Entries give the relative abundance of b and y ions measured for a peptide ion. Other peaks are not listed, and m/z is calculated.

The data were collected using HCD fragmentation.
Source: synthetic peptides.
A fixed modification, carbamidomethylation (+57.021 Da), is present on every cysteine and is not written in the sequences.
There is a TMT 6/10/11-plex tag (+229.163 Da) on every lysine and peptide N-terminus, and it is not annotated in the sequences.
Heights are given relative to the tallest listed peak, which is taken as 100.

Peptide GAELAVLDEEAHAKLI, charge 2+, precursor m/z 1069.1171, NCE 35
358.229 26 b2
487.271 75 b3
600.355 64 b4
602.444 46 y3
671.393 100 b5
673.481 63 y4
770.461 71 b6
810.540 47 y5
881.577 23 y6
883.545 34 b7
947.028 76 b14^2+
998.572 56 b8
1003.570 40 b15^2+
1127.615 21 b9
1139.662 24 y8
1254.689 10 y9
1256.657 21 b10
1327.694 17 b11
1367.773 22 y10
1464.753 12 b12

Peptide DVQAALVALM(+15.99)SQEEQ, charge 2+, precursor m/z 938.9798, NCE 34
147.076 24 y1
276.119 7 y2
345.197 58 b1
405.162 4 y3
444.266 13 b2
533.220 2 y4
572.324 25 b3
620.252 5 y5
643.361 32 b4
714.398 79 b5
827.482 100 b6
926.551 75 b7
997.588 60 b8
1110.672 22 b9
1257.707 5 b10

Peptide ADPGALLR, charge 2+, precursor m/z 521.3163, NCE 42
175.119 38 y1
288.203 2 y2
301.207 9 b1
416.234 60 b2
529.346 2 y5
570.308 10 b4
626.398 100 y6
641.346 31 b5
754.430 11 b6
867.514 2 b7

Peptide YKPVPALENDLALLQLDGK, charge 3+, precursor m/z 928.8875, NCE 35
375.749 4 b2^2+
376.276 5 y1
393.234 3 b1
424.276 1 b3^2+
433.297 43 y2
473.810 21 b4^2+
522.336 2 b5^2+
548.324 23 y3
557.855 20 b6^2+
614.397 13 b7^2+
661.408 24 y4
678.918 17 b8^2+
735.940 9 b9^2+
750.491 13 b2
789.467 22 y5
793.453 100 b10^2+
847.544 2 b3
849.995 30 b11^2+
871.498 2 y14^2+
885.514 33 b12^2+
902.551 21 y6
942.056 5 b13^2+
946.613 19 b4
998.598 2 b14^2+
1015.635 12 y7
1086.672 11 y8
1114.703 5 b6
1199.756 3 y9
1227.786 4 b7
1314.783 2 y10
1356.829 3 b8
1428.826 3 y11
1470.872 1 b9
1585.899 4 b10
1698.983 1 b11
1770.020 2 b12

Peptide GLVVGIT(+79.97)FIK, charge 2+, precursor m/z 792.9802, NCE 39
287.192 20 b1
376.276 100 y1
400.276 76 b2
489.360 32 y2
499.344 95 b3
598.413 47 b4
636.428 23 y3
655.434 43 b5

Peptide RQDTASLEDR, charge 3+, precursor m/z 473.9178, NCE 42
175.119 100 y1
193.639 14 b1^2+
257.669 9 b2^2+
266.640 1 y4^2+
290.146 48 y2
315.182 96 b3^2+
365.706 11 b4^2+
386.271 17 b1
401.224 8 b5^2+
419.188 20 y3
444.740 28 b6^2+
501.283 5 b7^2+
514.330 3 b2
532.273 14 y4
565.804 4 b8^2+
619.305 36 y5
623.317 6 b9^2+
629.357 5 b3
690.342 17 y6
730.405 2 b4
791.389 19 y7
801.442 3 b5
888.474 7 b6
906.416 3 y8
1034.475 2 y9

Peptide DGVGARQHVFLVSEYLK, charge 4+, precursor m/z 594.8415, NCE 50
345.197 38 b1
350.860 3 b8^3+
376.276 79 y1
393.227 22 b6^2+
402.219 7 b2
457.256 19 b7^2+
489.360 38 y2
501.287 7 b3
525.786 100 b8^2+
558.308 7 b4
575.320 31 b9^2+
629.346 5 b5
648.854 19 b10^2+
652.423 13 y3
705.396 6 b11^2+
781.466 3 y4
785.447 4 b6
868.498 5 y5
913.505 2 b7
1050.564 2 b8

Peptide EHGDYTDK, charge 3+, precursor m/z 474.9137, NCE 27
246.155 2 y2^2+
248.639 15 b2^2+
277.150 8 b3^2+
296.679 8 y3^2+
334.664 100 b4^2+
359.213 4 b1
376.276 38 y1
378.210 6 y4^2+
416.195 46 b5^2+
464.235 2 y6^2+
466.719 22 b6^2+
491.303 72 y2
496.272 15 b2
524.233 14 b7^2+
553.293 4 b3
592.350 59 y3
668.320 32 b4
755.414 16 y4
831.383 9 b5
870.441 3 y5
927.462 2 y6

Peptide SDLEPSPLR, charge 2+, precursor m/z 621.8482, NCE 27
175.119 31 y1
317.202 7 b1
385.256 5 y3
432.229 53 b2
545.313 7 b3
569.341 100 y5
674.356 97 b4
698.383 4 y6
811.467 27 y7
858.441 14 b6
926.494 2 y8
1068.578 11 b8

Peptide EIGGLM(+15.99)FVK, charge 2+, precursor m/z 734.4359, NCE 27
359.213 93 b1
376.276 100 y1
472.297 76 b2
475.344 22 y2
529.318 19 b3
555.333 10 y8^2+
586.340 15 b4
622.413 25 y3
699.424 39 b5
769.448 24 y4
846.459 16 b6
882.532 5 y5
939.553 8 y6
993.528 7 b7
996.575 34 y7
1092.596 30 b8
1109.659 22 y8

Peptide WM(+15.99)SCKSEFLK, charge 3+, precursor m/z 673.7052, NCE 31
376.276 100 y1
416.250 72 b1
489.360 51 y2
563.285 18 b2
584.306 37 b5^2+
605.384 29 y6^2+
627.822 20 b6^2+
636.428 80 y3
685.399 57 y7^2+
692.344 82 b7^2+
728.915 66 y8^2+
765.471 25 y4
765.878 46 b8^2+
802.433 70 y9^2+
822.420 52 b9^2+
852.503 41 y5
1643.833 10 b9